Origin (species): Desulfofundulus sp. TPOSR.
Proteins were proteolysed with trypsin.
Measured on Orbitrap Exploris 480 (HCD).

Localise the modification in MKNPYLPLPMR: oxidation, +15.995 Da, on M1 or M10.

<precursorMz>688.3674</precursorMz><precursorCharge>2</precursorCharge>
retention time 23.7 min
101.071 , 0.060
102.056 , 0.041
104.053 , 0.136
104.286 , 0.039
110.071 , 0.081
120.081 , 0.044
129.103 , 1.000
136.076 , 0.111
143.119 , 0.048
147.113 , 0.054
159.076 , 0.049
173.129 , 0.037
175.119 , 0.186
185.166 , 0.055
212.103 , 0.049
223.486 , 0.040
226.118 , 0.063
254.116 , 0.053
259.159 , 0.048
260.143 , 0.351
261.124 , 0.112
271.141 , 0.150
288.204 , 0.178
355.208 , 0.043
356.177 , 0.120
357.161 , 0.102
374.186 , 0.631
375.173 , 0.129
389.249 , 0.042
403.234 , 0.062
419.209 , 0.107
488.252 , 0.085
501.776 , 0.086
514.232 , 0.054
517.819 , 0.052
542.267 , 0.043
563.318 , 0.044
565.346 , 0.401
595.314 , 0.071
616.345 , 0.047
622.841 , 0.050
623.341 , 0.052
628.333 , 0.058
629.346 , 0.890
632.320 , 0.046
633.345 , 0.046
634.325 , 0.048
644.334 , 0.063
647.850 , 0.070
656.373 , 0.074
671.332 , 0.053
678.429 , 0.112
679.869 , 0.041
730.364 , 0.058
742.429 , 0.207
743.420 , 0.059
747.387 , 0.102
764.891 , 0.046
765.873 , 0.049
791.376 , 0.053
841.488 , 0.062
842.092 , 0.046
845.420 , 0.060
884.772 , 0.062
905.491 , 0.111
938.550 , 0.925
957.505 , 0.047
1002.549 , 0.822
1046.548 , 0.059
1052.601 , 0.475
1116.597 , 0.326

With the modification at M10, the peptide reads MKNPYLPLPM(+15.99)R. The fragment evidence, b3 at 374.186, y5 at 629.346 and y8 at 1002.549, agrees with M10 but not with M1.

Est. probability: 0.99
What each peak is:
mz,ion
104.05,imm(M)
136.08,imm(Y)
175.12,y1
212.10,internal-NP
260.14,b2
261.12,internal-PY
355.21,y3-CH4SO
356.18,b3-H2O
357.16,b3-NH3
374.19,b3
419.21,y3
488.25,internal-NPYL
501.78,y8²⁺
565.35,y5-CH4SO
622.84,y10²⁺
623.34,y10²⁺ isotope
629.35,y5
678.43,y6-CH4SO
730.36,b6-NH3
742.43,y6
747.39,b6
905.49,y7
938.55,y8-CH4SO
1002.55,y8
1116.60,y9